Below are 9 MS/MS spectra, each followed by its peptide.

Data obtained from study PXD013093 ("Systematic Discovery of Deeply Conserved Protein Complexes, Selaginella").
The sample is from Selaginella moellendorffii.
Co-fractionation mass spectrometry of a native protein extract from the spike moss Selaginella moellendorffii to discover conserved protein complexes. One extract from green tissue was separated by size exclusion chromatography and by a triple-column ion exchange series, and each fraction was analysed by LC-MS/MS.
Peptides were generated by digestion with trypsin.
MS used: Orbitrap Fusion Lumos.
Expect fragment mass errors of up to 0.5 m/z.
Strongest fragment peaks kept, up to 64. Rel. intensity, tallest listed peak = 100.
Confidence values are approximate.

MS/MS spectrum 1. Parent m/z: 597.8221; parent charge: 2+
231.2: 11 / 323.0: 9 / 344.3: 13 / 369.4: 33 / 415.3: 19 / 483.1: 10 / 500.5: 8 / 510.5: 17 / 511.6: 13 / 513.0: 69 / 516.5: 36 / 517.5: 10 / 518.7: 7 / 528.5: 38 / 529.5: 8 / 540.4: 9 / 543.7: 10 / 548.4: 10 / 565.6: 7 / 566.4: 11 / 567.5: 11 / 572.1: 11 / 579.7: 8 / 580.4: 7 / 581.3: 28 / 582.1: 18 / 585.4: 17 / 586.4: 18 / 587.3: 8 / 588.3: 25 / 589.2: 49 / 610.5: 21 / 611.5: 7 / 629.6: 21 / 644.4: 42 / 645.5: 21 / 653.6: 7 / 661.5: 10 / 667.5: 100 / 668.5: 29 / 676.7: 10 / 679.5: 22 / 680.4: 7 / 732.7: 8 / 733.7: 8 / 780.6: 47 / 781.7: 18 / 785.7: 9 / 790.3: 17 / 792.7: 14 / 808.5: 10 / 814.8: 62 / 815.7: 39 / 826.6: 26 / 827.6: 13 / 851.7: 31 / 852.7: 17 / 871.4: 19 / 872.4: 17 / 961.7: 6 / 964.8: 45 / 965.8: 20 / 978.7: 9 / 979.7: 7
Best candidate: TELALGGTFASK - very strong
Measured neutral mass: 1193.630 Da
Peak labels: 610.5 is y6 | 667.5 is y7 | 780.6 is y8 | 851.7 is y9 | 964.8 is y10 | 483.1 is y10 2+ | 231.2 is b2 | 344.3 is b3 | 415.3 is b4 | 528.5 is b5 | 585.4 is b6 | 961.7 is b10 | 510.5 is b5-H2O | 500.5 is a5 | 589.2 is precursor-H2O 2+ | 529.5 is b5 isotope | 611.5 is y6 isotope | 668.5 is y7 isotope | 781.7 is y8 isotope | 852.7 is y9 isotope | 965.8 is y10 isotope

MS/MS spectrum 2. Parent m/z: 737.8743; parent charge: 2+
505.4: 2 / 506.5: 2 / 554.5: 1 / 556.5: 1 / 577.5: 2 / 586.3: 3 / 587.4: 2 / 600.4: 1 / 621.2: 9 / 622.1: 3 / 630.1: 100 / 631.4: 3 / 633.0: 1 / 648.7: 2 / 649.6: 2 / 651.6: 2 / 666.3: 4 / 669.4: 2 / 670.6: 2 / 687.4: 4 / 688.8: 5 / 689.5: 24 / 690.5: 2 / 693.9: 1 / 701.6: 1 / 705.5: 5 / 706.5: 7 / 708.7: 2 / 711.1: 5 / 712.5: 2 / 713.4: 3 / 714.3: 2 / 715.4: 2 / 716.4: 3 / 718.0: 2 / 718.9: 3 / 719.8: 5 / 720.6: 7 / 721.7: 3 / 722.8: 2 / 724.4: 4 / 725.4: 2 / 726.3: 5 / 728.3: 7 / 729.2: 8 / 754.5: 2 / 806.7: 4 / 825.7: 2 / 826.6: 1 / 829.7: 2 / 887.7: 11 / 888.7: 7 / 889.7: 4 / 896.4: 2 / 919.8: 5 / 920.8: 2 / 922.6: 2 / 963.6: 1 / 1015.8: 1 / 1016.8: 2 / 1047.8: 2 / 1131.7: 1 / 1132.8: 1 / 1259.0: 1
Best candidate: TDPNQLTAEETKK - very strong
Measured neutral mass: 1473.734 Da
Peak labels: 705.5 is y6 | 806.7 is y7 | 919.8 is y8 | 630.1 is y11 2+ | 669.4 is b6 | 621.2 is y11-H2O 2+ | 729.2 is precursor-H2O 2+ | 920.8 is y8 isotope

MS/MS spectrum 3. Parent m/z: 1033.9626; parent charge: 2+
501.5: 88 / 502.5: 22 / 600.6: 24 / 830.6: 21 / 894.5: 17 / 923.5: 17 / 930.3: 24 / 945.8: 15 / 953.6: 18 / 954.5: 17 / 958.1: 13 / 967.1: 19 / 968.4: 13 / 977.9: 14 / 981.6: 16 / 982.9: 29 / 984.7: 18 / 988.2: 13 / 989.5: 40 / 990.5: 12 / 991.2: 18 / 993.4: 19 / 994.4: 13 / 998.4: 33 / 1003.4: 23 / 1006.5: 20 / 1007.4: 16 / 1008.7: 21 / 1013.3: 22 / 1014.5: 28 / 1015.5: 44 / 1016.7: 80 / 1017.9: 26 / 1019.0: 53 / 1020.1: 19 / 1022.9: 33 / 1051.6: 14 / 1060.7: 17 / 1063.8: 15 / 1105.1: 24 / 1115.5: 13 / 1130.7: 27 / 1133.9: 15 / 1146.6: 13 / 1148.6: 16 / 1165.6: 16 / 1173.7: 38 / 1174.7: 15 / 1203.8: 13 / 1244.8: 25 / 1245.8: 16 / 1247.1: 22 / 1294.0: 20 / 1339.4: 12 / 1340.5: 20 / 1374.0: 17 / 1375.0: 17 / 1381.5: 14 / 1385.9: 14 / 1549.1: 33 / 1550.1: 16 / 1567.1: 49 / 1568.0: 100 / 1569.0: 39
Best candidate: SPATSSYEALDDTEVPGGDR - strong
Measured neutral mass: 2065.911 Da
Peak labels: 501.5 is y5 | 600.6 is y6 | 830.6 is y8 | 945.8 is y9 | 1060.7 is y10 | 1173.7 is y11 | 1244.8 is y12 | 894.5 is b9 | 1567.1 is b15 | 502.5 is y5 isotope | 1174.7 is y11 isotope | 1245.8 is y12 isotope

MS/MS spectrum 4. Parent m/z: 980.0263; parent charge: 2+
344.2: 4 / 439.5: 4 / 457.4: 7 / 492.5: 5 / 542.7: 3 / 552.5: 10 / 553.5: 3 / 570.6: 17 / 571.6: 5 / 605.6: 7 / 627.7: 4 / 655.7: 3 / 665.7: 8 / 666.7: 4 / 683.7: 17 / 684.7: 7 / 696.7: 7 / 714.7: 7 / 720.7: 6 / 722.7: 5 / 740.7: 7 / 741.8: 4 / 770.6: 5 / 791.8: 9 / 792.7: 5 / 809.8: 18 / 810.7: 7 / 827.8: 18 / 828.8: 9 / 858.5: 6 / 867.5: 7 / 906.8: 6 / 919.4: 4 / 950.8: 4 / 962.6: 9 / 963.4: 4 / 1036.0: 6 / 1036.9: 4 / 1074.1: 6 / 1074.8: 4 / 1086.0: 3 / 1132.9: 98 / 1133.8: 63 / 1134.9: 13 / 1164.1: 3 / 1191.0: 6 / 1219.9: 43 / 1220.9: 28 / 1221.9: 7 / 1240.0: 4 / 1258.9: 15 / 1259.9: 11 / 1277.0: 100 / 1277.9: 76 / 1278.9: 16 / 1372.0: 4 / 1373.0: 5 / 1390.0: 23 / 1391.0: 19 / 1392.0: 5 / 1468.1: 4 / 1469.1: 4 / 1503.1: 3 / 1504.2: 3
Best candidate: LITELIGSPEDADLGFLR - very strong
Measured neutral mass: 1958.038 Da
Peak labels: 492.5 is y4 | 605.6 is y5 | 720.7 is y6 | 791.8 is y7 | 1132.9 is y10 | 1219.9 is y11 | 1277.0 is y12 | 1390.0 is y13 | 1503.1 is y14 | 457.4 is b4 | 570.6 is b5 | 683.7 is b6 | 740.7 is b7 | 827.8 is b8 | 1240.0 is b12 | 1468.1 is b14 | 1258.9 is y12-H2O | 1372.0 is y13-H2O | 1373.0 is y13-NH3 | 439.5 is b4-H2O | 552.5 is b5-H2O | 665.7 is b6-H2O | 722.7 is b7-H2O | 809.8 is b8-H2O | 542.7 is a5 | 655.7 is a6 | 553.5 is b5-H2O isotope | 571.6 is b5 isotope | 684.7 is b6 isotope | 741.8 is b7 isotope | 792.7 is y7 isotope | 828.8 is b8 isotope | 1133.8 is y10 isotope | 1220.9 is y11 isotope | 1259.9 is y12-H2O isotope | 1277.9 is y12 isotope | 1391.0 is y13 isotope | 1469.1 is b14 isotope | 1504.2 is y14 isotope

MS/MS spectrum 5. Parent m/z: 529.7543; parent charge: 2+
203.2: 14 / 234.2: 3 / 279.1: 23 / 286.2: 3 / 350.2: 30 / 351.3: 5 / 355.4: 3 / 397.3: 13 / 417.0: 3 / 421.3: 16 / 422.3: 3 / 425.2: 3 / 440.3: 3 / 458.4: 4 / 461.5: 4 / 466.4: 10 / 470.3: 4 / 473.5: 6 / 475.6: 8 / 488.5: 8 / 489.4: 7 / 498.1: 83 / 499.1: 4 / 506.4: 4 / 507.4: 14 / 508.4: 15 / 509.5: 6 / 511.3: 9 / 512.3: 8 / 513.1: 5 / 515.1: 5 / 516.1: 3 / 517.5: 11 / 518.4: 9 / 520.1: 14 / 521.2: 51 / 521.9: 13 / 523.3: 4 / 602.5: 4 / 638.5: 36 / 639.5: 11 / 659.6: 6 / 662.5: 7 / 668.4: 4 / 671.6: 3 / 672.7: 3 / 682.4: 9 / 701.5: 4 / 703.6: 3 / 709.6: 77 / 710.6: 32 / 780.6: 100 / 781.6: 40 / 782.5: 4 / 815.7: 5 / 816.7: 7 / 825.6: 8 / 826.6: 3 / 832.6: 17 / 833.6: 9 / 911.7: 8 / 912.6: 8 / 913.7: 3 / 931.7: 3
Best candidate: M(+15.99)MAALQYSK - strong; or MM(+15.99)AALQYSK - very weak
Measured neutral mass: 1057.494 Da
Peak labels, assuming the first: 234.2 is y2 | 397.3 is y3 | 638.5 is y5 | 709.6 is y6 | 355.4 is y6 2+ | 780.6 is y7 | 911.7 is y8 | 279.1 is b2 | 350.2 is b3 | 421.3 is b4 | 662.5 is b6 | 825.6 is b7 | 507.4 is y4-H2O | 508.4 is y4-NH3 | 521.2 is precursor-H2O 2+ | 351.3 is b3 isotope | 422.3 is b4 isotope | 509.5 is y4-NH3 isotope | 639.5 is y5 isotope | 710.6 is y6 isotope | 781.6 is y7 isotope | 826.6 is b7 isotope

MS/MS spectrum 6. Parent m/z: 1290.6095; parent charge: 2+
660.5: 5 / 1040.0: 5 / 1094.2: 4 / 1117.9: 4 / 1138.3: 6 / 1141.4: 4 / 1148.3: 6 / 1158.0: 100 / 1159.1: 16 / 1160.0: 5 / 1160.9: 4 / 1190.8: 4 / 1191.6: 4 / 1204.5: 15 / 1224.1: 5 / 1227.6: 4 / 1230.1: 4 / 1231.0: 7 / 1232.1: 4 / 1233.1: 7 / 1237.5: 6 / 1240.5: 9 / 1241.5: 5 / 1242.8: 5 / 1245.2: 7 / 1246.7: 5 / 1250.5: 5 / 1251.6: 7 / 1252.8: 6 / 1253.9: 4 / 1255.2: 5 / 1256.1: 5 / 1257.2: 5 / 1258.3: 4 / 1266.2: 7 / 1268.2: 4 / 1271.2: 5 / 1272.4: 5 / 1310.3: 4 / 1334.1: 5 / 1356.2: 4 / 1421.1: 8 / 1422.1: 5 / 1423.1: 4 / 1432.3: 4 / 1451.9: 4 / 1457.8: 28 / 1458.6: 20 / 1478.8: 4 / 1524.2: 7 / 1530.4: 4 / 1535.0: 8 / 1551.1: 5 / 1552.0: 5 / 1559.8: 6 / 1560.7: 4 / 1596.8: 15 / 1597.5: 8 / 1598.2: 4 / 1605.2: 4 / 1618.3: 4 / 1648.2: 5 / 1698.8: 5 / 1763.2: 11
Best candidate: TDTGAQMIDLNSTDSQEIVESVAR - strong
Measured neutral mass: 2579.204 Da
Peak labels: 660.5 is y6 | 1117.9 is y10 | 1233.1 is y11 | 1334.1 is y12 | 1421.1 is y13 | 1535.0 is y14 | 1648.2 is y15 | 1763.2 is y16 | 1240.5 is y23 2+ | 1551.1 is b15 | 1231.0 is b12-NH3 | 1232.1 is b12-NH3 isotope | 1422.1 is y13 isotope | 1552.0 is b15 isotope

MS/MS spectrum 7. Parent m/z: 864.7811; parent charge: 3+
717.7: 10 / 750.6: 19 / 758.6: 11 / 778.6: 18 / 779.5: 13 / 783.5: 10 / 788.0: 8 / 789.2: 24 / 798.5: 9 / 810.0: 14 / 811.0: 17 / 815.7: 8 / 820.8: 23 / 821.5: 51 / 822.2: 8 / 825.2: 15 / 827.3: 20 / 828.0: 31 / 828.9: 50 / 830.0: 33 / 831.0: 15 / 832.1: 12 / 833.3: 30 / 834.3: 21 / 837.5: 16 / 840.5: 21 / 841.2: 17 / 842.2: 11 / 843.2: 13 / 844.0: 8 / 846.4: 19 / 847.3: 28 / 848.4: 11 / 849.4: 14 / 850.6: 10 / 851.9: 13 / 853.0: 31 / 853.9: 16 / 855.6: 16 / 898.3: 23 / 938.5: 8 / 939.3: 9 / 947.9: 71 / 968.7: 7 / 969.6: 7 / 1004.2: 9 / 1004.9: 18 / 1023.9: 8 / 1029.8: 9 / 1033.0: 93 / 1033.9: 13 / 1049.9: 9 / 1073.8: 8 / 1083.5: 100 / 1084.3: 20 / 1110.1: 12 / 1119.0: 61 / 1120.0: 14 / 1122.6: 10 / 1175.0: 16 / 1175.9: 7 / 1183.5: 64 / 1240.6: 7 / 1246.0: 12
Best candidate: LNEATGIVDYDKLEENAAVFRPK - very strong
Measured neutral mass: 2591.321 Da
Peak labels: 840.5 is y14 2+ | 898.3 is y15 2+ | 947.9 is y16 2+ | 1004.2 is y17 2+ | 1033.0 is y18 2+ | 1083.5 is y19 2+ | 1119.0 is y20 2+ | 1183.5 is y21 2+ | 798.5 is b8 | 938.5 is b17 2+ or y16-H2O 2+

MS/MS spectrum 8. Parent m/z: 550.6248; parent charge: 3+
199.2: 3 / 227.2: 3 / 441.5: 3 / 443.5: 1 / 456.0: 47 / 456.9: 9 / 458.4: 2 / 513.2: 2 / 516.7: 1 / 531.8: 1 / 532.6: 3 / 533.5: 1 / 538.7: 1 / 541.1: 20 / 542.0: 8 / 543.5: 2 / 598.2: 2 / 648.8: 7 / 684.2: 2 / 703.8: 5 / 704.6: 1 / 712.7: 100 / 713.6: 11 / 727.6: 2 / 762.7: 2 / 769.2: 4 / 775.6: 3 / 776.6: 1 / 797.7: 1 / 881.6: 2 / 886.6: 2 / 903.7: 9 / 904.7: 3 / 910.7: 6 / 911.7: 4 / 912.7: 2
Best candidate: LIGATSPHNSEPGTIR - strong
Measured neutral mass: 1648.853 Da
Peak labels: 648.8 is y12 2+ | 712.7 is y14 2+ | 769.2 is y15 2+ | 227.2 is b2 | 456.0 is b5 | 199.2 is a2 | 456.9 is b5 isotope

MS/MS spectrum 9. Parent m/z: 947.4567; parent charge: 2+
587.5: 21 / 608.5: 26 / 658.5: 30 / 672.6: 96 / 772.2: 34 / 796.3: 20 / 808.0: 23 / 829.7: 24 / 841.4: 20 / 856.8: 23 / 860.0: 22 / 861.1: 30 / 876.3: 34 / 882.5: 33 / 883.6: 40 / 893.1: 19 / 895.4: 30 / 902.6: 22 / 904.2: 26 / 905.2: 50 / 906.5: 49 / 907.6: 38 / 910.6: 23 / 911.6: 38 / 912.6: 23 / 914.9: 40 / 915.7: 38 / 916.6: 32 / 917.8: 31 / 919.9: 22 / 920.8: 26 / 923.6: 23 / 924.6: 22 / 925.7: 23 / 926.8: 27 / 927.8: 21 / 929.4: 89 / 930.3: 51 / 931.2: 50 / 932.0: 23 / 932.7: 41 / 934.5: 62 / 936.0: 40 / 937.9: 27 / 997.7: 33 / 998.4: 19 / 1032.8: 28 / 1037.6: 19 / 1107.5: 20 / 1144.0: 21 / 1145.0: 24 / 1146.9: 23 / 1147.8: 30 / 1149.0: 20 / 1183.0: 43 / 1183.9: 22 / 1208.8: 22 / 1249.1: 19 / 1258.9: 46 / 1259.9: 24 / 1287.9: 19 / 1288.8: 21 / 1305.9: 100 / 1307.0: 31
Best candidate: GESDSLGTDSSSLAAGALAGK - strong
Measured neutral mass: 1892.899 Da
Peak labels: 587.5 is y7 | 658.5 is y8 | 1305.9 is y15 | 1307.0 is y15 isotope